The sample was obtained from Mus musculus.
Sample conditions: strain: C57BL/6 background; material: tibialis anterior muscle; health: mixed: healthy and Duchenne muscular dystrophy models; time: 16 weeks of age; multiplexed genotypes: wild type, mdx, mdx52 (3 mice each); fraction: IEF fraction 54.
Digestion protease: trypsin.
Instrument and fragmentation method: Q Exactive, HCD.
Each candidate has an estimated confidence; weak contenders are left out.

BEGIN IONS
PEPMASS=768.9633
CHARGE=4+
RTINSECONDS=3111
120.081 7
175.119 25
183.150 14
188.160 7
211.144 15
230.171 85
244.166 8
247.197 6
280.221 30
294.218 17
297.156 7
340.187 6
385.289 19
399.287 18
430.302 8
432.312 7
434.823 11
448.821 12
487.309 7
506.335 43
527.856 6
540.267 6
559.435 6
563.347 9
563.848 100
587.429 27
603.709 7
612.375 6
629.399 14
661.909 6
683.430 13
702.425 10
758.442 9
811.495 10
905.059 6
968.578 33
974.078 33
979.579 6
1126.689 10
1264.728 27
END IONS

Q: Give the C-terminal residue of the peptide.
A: R (arginine).

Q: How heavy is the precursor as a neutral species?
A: Result 3071.824 Da; calc: (m/z − 1.00728) × 4.

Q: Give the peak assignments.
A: 175.12 (y1); 629.40 (y5); 758.44 (y6); 968.58 (y8); 1264.73 (y11); 811.50 (y12++); 974.08 (y15++); 587.43 (b1); 294.22 (b1++); 399.29 (b3++); 448.82 (b4++); 506.34 (b5++); 1126.69 (b6); 563.85 (b6++); 612.38 (b7++); 661.91 (b8++); 905.06 (b10++); 603.71 (b10+++); 702.43 (b13+++); 559.44 (a1); 183.15 (PL-CO internal); 211.14 (PL internal); 297.16 (PAQ internal); 340.19 (PIE internal); 487.31 (EK(tmt) internal); 540.27 (PLVDD internal); 683.43 (PVEK(tmt) internal); 230.17 (intact tag)

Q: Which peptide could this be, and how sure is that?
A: (tmt)-K(tmt)PLVDDPVEK(tmt)PAQPIEVLLER
Confidence: 99%
Other contenders: -

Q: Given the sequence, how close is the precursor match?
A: +1.2 ppm, based on a calculated m/z of 768.9624.

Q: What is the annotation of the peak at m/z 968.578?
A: That peak, m/z 968.578, is y8: the last 8 residues (PIEVLLER), charge 1+.

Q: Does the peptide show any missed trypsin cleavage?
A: Zero.